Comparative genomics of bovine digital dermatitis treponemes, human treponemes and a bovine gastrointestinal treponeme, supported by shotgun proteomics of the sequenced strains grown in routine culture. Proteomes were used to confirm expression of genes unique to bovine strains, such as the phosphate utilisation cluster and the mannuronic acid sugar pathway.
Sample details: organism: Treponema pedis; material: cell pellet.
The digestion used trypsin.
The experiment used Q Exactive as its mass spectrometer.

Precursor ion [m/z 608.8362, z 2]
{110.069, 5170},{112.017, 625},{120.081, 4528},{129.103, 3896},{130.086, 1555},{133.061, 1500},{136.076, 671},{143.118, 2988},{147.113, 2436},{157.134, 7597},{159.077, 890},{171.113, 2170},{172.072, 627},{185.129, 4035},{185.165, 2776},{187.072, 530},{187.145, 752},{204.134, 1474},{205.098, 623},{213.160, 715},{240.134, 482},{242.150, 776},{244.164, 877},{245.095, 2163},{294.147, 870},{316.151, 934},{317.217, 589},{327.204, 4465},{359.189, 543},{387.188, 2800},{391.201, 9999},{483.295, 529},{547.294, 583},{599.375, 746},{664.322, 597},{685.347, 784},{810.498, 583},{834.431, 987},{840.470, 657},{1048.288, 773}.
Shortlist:
1. AISDIAVGVPM[Oxidation]K (confidence 0.99)
Modifications: oxidation on M11
Elemental formula: C53H93N13O17S
Error: +3.7 ppm
Intensity explained: 63%
Bond coverage: 6 of 11
Protein match: 3-oxoacyl-[acyl-carrier protein] reductase (fabG, S6A3A6)
Location: 209-220
Annotated peaks:
| m/z | ion |
|---|---|
| 129.103 | y(1)-H2O |
| 130.086 | y(1)-NH3 |
| 143.118 | internal AV-CO |
| 147.113 | y(1) |
| 157.134 | a(2) |
| 171.113 | internal AV |
| 185.129 | b(2) |
| 244.164 | a(3) |
| 245.095 | internal PM[Oxidation] |
| 294.147 | y(2) |
| 316.151 | internal ISD |
| 327.204 | y(3)-CH4SO |
| 387.188 | b(4) |
| 391.201 | y(3) |
| 483.295 | y(5)-CH4SO |
| 547.294 | y(5) |